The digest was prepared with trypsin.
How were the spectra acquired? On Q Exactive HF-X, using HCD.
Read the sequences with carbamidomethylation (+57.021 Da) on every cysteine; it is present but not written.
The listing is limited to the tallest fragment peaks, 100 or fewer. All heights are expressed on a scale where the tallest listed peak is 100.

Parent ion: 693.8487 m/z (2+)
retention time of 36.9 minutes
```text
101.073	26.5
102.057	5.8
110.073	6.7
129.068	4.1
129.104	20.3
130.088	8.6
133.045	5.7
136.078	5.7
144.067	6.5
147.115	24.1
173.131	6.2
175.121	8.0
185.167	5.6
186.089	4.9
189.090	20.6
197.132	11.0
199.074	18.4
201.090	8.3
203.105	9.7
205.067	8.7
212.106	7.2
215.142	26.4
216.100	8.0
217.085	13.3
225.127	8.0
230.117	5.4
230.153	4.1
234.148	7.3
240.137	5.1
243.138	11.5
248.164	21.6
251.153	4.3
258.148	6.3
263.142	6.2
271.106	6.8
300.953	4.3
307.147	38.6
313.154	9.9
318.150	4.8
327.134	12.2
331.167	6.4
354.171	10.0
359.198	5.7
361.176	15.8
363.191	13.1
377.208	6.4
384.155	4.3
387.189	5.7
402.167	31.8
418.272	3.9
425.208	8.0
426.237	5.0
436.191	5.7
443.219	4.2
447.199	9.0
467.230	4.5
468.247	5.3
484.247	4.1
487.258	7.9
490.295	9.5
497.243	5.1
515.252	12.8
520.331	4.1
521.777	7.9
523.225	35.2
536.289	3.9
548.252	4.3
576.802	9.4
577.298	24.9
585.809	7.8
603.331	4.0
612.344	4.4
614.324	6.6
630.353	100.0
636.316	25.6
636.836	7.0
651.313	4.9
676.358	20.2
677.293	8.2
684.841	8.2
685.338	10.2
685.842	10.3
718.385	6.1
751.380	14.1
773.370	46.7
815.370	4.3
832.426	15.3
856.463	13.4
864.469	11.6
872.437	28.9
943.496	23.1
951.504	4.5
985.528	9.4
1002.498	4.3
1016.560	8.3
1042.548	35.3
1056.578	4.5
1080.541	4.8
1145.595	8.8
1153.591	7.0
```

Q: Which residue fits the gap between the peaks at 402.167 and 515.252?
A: The interval measures 113.085 and matches leucine or isoleucine (L/I), residue mass 113.084.

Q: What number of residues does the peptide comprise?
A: Residues: 12.

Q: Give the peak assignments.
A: 147.115 [y1 +K], 307.147 [y2 +C], 436.191 [y3 +E], 523.225 [y4 +S], 636.316 [y5 +I], 773.370 [y6 +H], 387.189 [y6^2], 872.437 [y7 +V], 985.528 [y8 +L], 1042.548 [y9 +G], 521.777 [y9^2], 585.809 [y10^2 +Q], 217.085 [b2 +DT], 402.167 [b4 +QG], 515.252 [b5 +L], 614.324 [b6 +V], 751.380 [b7 +H], 864.469 [b8 +I], 951.504 [b9 +S], 1080.541 [b10 +E], 129.104 [y1-18], 130.088 [y1-17], 1153.591 [y10-17], 576.802 [y10-18^2], 577.298 [y10-17^2], 199.074 [b2-18], 327.134 [b3-18], 384.155 [b4-18], 497.243 [b5-18], 189.090 [a2], 487.258 [a5], 684.841 [p-18^2], 685.338 [p-17^2], 186.089 [int(QG)], 212.106 [int(TQ-18)], 230.117 [int(TQ)], 251.153 [int(HI)], 467.230 [int(HISE)], 101.073 [Imm-Q], 102.057 [Imm-E], 110.073 [Imm-H], 133.045 [Imm-C(cam)], 685.842 [p-17^2 M+1]

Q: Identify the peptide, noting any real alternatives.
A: DTQGLVHISECK [99%]
Probably mixed in: EIEALNQQVSEK, charge 2, m/z 694.37; its peaks: 243.138 [b2], 363.191 [y3], 443.219 [b4], 718.385 [y6], 832.426 [y7], 1145.595 [y10]